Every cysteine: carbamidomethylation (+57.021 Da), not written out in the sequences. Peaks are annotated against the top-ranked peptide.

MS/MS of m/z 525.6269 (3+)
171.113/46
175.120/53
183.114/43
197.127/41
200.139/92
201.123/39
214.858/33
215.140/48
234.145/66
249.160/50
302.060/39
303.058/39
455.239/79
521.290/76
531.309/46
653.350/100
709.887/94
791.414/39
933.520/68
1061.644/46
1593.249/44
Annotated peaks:
234.145 → y2
521.290 → y5
531.309 → y10++
653.350 → y12++
709.887 → y13++
933.520 → y9
Peptide candidates:
1. GVLDEKGELISSLSK (fairly high)
PTMs: none
Elemental formula: C68H119N17O25
Monoisotopic mass: 1573.8563 Da
Precursor mass error: +1.6 ppm
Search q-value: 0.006
From protein: Acetylglutamate kinase (argB, O67848)
Protein's organism: Aquifex aeolicus
Order not shown by the fragments: G1-V2, D4-E5, G7-I10, S11-L13, S14-K15

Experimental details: Organism of origin: Aquifex aeolicus. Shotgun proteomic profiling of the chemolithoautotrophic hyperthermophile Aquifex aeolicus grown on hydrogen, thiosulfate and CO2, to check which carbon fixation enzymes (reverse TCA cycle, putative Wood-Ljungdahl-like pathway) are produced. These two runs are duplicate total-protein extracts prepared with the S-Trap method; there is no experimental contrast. Enzyme: trypsin. Fragment spectra were generated by HCD and measured on Q Exactive.